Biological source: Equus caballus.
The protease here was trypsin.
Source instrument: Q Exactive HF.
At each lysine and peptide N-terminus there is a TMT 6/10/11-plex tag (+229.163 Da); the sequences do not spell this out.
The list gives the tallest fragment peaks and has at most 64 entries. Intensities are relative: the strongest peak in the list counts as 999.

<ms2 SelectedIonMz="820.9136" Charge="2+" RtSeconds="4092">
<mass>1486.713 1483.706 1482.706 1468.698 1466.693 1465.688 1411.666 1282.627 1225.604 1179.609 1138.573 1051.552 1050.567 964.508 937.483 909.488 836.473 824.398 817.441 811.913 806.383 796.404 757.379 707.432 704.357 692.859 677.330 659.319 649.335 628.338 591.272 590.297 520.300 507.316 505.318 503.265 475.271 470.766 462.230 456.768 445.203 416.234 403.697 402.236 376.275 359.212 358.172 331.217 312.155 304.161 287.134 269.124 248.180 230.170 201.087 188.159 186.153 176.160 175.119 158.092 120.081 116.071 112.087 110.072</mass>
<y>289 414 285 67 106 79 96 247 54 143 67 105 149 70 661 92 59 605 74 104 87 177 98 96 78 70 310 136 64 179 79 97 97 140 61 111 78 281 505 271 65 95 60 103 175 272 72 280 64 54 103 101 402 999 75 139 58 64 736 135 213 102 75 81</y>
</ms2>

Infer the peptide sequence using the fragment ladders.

The neutral mass calculated from the precursor m/z 820.9136 and charge 2+ is 1639.813 Da.

y ions in order from the C-terminus, measured from water plus a proton (19.018):
y1 175.119: +156.101 = R
y2 304.161: +129.042 = E
y4 462.230: +158.069 = a gap (could be A + S, or G + T, in either order)
y5 591.272: +129.042 = E
y6 704.357: +113.085 = L/I
y7 817.441: +113.084 = L/I
y8 964.508: +147.067 = F
y10 1138.573: +174.065 = a gap (could be A + C, or S + S, in either order)
y11 1225.604: +87.031 = S
y12 1282.627: +57.023 = G
MH+ minus the last y ion: 358.19 = E with the terminal +229.16

With a proton (1.007) as the starting point, the b ladder from the N-terminus reads:
b1 359.212: +358.205 = E with the terminal +229.16
b2 416.234: +57.022 = G
b3 503.265: +87.031 = S
b4 590.297: +87.032 = S
b5 677.330: +87.033 = S
b6 824.398: +147.068 = F
b7 937.483: +113.085 = L/I
b8 1050.567: +113.084 = L/I
b9 1179.609: +129.042 = E

That gives EGSSSFLLE[158.069]ER; these steps do not settle the rest. Each L may be isoleucine.

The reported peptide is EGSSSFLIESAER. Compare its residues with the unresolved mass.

158.069 Da is SA, whose residues add up to 158.069.
Whole peptide: calculated 1639.826 Da, measured 1639.813.

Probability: 99%
Assignments: 112.087 -> immonium R-NH3; 120.081 -> immonium F; 158.092 -> y1-NH3; 175.119 -> y1; 201.087 -> AE internal; 230.170 -> cleaved tag; 287.134 -> y2-NH3; 304.161 -> y2; 331.217 -> a1; 358.172 -> y3-NH3; 359.212 -> b1; 416.234 -> b2; 445.203 -> y4-NH3; 462.230 -> y4; 475.271 -> a3; 503.265 -> b3; 590.297 -> b4; 591.272 -> y5; 649.335 -> a5; 659.319 -> b5-H2O; 677.330 -> b5; 704.357 -> y6; 796.404 -> a6; 806.383 -> b6-H2O; 811.913 -> precursor-H2O^2+; 817.441 -> y7; 824.398 -> b6; 909.488 -> a7; 937.483 -> b7; 964.508 -> y8; 1050.567 -> b8; 1138.573 -> y10; 1179.609 -> b9; 1225.604 -> y11; 1282.627 -> y12